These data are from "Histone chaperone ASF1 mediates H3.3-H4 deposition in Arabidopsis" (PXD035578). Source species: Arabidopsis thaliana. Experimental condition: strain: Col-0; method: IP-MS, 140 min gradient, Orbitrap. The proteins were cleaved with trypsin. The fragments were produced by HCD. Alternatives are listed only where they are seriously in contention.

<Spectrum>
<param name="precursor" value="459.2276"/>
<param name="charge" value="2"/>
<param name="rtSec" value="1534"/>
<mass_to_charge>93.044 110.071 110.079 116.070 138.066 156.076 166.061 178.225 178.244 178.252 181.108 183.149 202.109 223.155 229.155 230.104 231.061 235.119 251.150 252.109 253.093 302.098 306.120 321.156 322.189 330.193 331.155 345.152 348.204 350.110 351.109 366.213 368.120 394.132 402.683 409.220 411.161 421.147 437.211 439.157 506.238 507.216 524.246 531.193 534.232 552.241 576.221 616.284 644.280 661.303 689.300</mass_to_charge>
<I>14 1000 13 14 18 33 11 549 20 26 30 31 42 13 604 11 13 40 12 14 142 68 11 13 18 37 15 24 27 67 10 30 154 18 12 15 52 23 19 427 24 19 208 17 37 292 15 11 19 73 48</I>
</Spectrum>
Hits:
1) HDDAIHPL: 0.95
Mods: none
Calculated mass: 916.4403 Da
Error: +0.4 ppm
Intensity explained: 76%
Cleavages seen: 5 of 7
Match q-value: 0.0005
Neutral mass: 916.441 Da
Order not fixed by the main ion series: H1-D2, P7-L8
Peak identities: imm. H at 110.071; y2 at 229.155; b4 at 439.157; b5 at 552.241; a5 at 524.246; b3 at 368.120; b2 at 253.093; a6 at 661.303; int(DDA) at 302.098; b3-H2O at 350.110; a4 at 411.161; b6 at 689.300; int(HP) at 235.119; b5-H2O at 534.232; y3 at 366.213; y3-H2O at 348.204; b6++ at 345.152; b4-H2O at 421.147; int(DAIH) at 437.211; int(AIH) at 322.189; int(IH-CO) at 223.155; int(DD) at 231.061; int(IH) at 251.150